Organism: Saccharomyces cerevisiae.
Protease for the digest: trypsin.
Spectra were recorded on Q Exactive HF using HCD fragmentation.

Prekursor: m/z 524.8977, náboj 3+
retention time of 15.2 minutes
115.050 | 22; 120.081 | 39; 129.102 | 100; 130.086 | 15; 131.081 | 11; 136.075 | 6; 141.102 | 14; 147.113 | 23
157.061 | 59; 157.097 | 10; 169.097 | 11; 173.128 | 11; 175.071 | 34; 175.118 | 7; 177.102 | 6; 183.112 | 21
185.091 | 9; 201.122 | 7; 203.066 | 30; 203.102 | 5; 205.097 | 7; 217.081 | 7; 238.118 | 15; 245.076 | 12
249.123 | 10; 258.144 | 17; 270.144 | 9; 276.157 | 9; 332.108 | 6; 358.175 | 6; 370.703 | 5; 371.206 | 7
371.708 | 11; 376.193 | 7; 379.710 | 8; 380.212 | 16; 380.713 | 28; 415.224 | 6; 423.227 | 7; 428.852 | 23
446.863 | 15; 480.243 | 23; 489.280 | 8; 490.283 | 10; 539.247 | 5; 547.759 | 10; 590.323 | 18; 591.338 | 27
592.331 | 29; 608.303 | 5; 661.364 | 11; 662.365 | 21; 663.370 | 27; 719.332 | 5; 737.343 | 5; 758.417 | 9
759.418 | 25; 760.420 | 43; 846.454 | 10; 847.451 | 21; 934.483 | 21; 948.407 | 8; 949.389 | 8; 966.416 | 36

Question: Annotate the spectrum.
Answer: 147.113 y1 +K, 276.157 y2 +E, 423.227 y3 +F, 480.243 y4 +G, 608.303 y5 +Q, 737.343 y6 +E, 966.416 y9 +GGD, 547.759 y10(2+) +K, 203.066 b2 +SD, 332.108 b3 +E, 129.102 y1-H2O, 130.086 y1-NH3, 258.144 y2-H2O, 719.332 y6-H2O, 948.407 y9-H2O, 949.389 y9-NH3, 539.247 y10-NH3(2+), 175.071 a2, 120.081 imm F

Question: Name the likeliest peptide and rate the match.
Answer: SDEFKGGDEQGFEK - near certain

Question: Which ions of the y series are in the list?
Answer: y1, y2, y3, y4, y5, y6, y9 and y10.

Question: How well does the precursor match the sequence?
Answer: The deviation from the calculated m/z of 524.8986 is -1.7 ppm.